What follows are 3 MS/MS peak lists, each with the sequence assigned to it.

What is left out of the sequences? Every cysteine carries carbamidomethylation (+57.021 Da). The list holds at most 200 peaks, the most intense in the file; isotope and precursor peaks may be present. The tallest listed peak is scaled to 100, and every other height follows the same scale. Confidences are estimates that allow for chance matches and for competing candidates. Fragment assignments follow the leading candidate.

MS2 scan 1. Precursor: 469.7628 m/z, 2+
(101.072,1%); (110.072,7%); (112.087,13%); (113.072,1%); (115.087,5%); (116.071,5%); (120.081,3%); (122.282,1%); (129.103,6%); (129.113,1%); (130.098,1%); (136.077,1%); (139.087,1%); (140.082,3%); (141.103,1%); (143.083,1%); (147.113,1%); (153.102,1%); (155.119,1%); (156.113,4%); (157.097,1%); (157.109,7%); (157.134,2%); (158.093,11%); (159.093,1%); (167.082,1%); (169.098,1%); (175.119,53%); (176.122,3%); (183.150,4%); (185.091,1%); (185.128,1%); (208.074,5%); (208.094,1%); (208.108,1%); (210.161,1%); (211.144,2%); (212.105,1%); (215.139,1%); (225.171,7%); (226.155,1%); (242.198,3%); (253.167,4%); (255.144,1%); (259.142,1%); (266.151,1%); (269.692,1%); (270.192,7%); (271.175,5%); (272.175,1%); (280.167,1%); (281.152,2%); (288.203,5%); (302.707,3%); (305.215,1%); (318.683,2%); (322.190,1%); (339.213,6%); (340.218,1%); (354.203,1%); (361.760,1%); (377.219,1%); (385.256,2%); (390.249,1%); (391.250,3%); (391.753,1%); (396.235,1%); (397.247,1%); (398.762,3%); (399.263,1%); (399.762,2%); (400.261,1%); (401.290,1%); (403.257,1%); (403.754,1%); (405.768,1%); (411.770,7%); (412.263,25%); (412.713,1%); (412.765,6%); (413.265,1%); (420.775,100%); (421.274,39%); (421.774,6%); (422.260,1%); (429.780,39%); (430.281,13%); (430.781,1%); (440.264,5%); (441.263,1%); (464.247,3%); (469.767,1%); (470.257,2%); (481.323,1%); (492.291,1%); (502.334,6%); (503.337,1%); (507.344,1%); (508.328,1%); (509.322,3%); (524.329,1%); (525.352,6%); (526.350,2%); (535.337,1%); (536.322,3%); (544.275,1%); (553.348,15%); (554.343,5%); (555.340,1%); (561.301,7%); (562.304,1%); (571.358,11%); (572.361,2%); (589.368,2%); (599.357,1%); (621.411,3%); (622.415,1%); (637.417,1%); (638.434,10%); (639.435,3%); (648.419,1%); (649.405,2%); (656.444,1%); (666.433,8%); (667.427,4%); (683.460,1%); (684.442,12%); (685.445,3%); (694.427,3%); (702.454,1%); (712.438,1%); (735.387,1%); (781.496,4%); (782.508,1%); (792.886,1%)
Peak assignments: 175.119 y1 | 288.203 y2 | 401.290 y3 | 502.334 y4 | 270.192 b2 | 157.109 y1-H2O | 158.093 y1-NH3 | 271.175 y2-NH3 | 571.358 y5-H3PO4 | 684.442 y6-H3PO4 | 253.167 b2-NH3 | 339.213 b3-H3PO4 | 440.264 b4-H3PO4 | 553.348 b5-H3PO4 | 666.433 b6-H3PO4 | 129.113 a1 | 242.198 a2 | 420.775 precursor-H3PO4 2+ | 215.139 TL internal | 112.087 immonium R-NH3 | 176.122 y1 isotope | 340.218 b3-H3PO4 isotope | 421.274 precursor-H3PO4 2+ isotope | 421.774 precursor-H3PO4 2+ 2nd isotope | 441.263 b4-H3PO4 isotope | 503.337 y4 isotope | 572.361 y5-H3PO4 isotope | 685.445 y6-H3PO4 isotope
Rank 1: RLS[Phospho]TLLR (very strong, 98%)
Backbone bonds with an ion: 5 of 6 | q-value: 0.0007 | Protein match: Bifunctional lycopene cyclase/phytoene synthase (al-2, P37295)

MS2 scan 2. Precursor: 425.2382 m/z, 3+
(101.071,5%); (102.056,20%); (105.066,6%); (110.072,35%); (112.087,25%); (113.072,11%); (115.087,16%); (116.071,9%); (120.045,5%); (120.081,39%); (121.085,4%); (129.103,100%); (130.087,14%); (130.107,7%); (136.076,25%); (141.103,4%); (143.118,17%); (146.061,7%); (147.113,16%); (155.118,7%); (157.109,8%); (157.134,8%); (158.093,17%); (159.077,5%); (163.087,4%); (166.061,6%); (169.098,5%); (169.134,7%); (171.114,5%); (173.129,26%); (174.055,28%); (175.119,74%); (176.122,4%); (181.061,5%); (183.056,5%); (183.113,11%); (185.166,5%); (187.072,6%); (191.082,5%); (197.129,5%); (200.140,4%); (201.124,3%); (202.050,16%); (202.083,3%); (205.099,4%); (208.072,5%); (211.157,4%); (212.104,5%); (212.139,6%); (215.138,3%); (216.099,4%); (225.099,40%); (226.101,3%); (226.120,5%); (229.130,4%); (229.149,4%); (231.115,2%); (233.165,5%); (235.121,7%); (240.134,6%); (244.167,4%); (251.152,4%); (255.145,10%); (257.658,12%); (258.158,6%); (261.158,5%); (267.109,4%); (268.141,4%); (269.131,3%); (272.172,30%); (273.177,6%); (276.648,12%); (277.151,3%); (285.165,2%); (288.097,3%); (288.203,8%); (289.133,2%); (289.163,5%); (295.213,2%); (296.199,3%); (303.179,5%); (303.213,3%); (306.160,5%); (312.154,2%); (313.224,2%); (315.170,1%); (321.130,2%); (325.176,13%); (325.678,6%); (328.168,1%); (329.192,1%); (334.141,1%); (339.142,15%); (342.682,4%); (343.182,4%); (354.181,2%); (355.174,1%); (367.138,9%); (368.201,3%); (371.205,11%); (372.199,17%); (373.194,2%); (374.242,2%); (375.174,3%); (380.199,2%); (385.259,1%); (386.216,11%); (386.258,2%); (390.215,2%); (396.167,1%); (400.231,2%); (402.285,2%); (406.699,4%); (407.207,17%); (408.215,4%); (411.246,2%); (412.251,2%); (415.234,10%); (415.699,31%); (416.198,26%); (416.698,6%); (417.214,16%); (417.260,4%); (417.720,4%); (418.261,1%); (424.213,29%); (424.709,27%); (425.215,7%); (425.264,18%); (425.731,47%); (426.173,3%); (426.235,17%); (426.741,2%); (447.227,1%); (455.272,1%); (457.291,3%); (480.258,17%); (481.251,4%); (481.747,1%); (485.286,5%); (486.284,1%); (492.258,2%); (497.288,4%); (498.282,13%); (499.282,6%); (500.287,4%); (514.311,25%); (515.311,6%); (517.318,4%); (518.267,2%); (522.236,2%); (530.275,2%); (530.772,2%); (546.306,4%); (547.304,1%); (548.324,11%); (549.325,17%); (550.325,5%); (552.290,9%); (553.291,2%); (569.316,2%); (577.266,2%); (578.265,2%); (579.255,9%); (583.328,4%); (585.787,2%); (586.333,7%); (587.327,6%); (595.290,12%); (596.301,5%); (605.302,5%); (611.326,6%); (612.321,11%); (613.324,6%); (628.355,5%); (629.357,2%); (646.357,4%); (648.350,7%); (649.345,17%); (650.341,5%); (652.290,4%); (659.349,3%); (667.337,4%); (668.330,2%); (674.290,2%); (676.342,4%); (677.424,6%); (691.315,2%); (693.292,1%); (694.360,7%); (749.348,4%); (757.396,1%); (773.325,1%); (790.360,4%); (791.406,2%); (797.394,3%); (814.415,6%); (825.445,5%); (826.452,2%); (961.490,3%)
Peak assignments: 147.113 y1 | 303.213 y2 | 417.260 y3 | 514.311 y4 | 257.658 y4 2+ | 628.355 y5 | 757.396 y6 | 814.415 y7 | 961.490 y8 | 481.251 y8 2+ | 200.140 b2 | 313.224 b3 | 517.318 b5 | 646.357 b6 | 129.103 y1-H2O | 130.087 y1-NH3 | 400.231 y3-NH3 | 497.288 y4-NH3 | 611.326 y5-NH3 | 797.394 y7-NH3 | 183.113 b2-NH3 | 295.213 b3-H2O | 296.199 b3-NH3 | 315.170 b6-NH3 2+ | 102.056 immonium E | 112.087 immonium R-NH3 | 120.081 immonium F | 121.085 immonium F isotope | 130.107 y1-H2O isotope | 258.158 y4 2+ isotope | 418.261 y3 isotope | 515.311 y4 isotope | 629.357 y5 isotope
Rank 1: KALFGENPNRK (strong, 90%)
Backbone bonds with an ion: 9 of 10 | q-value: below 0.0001 | Protein match: V-type proton ATPase subunit E (vma-4, Q01278)

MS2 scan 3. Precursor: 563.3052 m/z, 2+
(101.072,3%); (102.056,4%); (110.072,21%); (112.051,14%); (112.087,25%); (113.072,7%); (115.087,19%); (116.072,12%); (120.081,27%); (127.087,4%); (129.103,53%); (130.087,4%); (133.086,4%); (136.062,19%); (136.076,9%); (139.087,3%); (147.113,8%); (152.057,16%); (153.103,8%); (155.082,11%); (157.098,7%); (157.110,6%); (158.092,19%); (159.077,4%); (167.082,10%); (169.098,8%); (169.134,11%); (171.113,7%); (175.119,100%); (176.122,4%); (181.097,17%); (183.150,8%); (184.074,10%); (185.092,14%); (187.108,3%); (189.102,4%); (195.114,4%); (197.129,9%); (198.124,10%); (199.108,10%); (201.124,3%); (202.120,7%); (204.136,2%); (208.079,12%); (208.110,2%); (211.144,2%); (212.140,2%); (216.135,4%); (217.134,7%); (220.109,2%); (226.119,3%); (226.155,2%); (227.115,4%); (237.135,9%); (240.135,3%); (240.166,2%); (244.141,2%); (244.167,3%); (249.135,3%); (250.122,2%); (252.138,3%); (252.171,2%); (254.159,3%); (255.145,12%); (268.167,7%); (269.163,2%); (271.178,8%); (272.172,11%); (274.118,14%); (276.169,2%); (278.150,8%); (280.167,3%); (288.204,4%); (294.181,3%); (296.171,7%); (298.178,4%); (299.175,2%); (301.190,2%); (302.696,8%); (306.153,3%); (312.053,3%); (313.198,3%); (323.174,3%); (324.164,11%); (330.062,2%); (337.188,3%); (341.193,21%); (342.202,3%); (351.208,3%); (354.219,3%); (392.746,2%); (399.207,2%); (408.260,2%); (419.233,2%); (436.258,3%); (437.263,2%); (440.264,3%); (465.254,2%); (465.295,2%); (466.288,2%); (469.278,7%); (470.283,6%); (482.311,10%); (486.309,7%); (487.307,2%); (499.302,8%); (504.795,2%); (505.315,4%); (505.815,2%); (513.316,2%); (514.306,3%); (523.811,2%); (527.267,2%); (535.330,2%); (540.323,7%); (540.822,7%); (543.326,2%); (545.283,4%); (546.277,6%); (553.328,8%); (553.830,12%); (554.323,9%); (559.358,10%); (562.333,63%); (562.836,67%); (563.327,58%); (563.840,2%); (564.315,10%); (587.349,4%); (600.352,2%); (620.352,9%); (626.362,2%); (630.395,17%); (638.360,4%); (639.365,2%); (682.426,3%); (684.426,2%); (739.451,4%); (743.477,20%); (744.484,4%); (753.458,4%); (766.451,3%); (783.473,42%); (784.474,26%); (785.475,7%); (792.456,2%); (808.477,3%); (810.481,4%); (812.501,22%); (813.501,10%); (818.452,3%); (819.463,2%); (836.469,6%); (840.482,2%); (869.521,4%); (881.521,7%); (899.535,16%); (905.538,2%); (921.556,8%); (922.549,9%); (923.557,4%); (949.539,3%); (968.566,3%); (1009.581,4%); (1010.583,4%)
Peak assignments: 175.119 y1 | 288.204 y2 | 559.358 y5 | 630.395 y6 | 743.477 y7 | 216.135 b2 | 157.110 y1-H2O | 158.092 y1-NH3 | 271.178 y2-NH3 | 812.501 y8-H3PO4 | 899.535 y9-H3PO4 | 198.124 b2-H2O | 199.108 b2-NH3 | 469.278 b5-H3PO4 | 112.087 immonium R-NH3 | 176.122 y1 isotope | 744.484 y7 isotope | 813.501 y8-H3PO4 isotope
Rank 1: KSS[Phospho]LASLALR (very strong, 99%)
Backbone bonds with an ion: 6 of 9 | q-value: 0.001 | Protein match: TBC domain-containing protein (NCU03330, Q1K4P9)

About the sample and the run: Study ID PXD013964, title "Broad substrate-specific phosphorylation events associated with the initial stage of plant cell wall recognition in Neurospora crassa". Species: Neurospora crassa. The peptides come from proteins digested with trypsin. MS instrument: Q Exactive.